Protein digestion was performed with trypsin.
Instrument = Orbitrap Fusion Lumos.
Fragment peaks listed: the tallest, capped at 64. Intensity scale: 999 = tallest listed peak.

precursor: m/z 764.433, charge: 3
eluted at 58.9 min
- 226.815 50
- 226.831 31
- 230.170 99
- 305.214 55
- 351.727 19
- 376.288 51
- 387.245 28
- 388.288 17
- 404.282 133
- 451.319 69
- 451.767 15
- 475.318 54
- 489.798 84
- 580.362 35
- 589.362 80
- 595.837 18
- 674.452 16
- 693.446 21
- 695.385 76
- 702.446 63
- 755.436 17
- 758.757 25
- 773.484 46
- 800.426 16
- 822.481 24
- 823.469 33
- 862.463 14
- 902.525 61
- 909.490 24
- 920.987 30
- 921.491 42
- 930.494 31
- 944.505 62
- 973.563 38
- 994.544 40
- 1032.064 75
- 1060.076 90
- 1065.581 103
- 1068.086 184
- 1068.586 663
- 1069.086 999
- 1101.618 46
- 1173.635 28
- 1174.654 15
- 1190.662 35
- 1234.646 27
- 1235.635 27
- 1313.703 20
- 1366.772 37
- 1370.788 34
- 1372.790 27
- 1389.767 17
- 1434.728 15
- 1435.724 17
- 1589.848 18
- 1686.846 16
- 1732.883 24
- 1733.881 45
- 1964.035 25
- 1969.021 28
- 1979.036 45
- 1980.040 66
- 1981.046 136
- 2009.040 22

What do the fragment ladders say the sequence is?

Precursor record: m/z 764.433 | charge 3+ | neutral mass 2290.277 Da.

y fragments, read from the C-terminus, starting with one water and one proton (19.018):
y1 451.319: +432.301 = K(+304.21)
y2 580.362: +129.043 = E
y3 693.446: +113.084 = L/I
y4 822.481: +129.035 = E
y 1190.662: +368.181 = a gap (residues unknown)
y 1389.767: +199.105 = a gap consistent with A + Q
y 1589.848: +200.081 = a gap consistent with A + E, or C + P
From the last y ion to the whole peptide (MH+): 701.44 = a gap (residues unknown)

b series, N-terminal residue first, counted from a proton (1.007):
b1 404.282: +403.275 = V with the terminal +304.21
b2 475.318: +71.036 = A
b3 589.362: +114.044 = N
b4 702.446: +113.084 = L/I
b5 773.484: +71.038 = A
b6 902.525: +129.041 = E
b7 973.563: +71.038 = A
b8 1101.618: +128.055 = Q
b10 1313.703: +212.085 = a gap consistent with D + P

Joining the ladders at b 1313.703 and y 822.481: 156.11 = R

The steps fix [+304.2071]-VANLAEAQ{212.085}RELEK[+304.2071], where a mass stands for residues that they leave open. L stands for leucine or isoleucine, which have the same mass.

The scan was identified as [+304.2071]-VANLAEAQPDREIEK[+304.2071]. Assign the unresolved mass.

PD accounts for the 212.085 gap (calc. 212.080).
The peptide's calculated mass is 2290.278 Da.

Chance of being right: 0.99
Interpreted peaks: 451.319 -> y1; 580.362 -> y2; 693.446 -> y3; 822.481 -> y4; 489.798 -> y5++; 1190.662 -> y7; 595.837 -> y7++; 1389.767 -> y9; 695.385 -> y9++; 1589.848 -> y11; 944.505 -> y14++; 404.282 -> b1; 475.318 -> b2; 589.362 -> b3; 702.446 -> b4; 773.484 -> b5; 902.525 -> b6; 973.563 -> b7; 1101.618 -> b8; 1313.703 -> b10; 920.987 -> b14++; 1173.635 -> y7-NH3; 376.288 -> a1; 674.452 -> a4; 758.757 -> parent-NH3+++; 305.214 -> intact tag; 921.491 -> b14++ isotope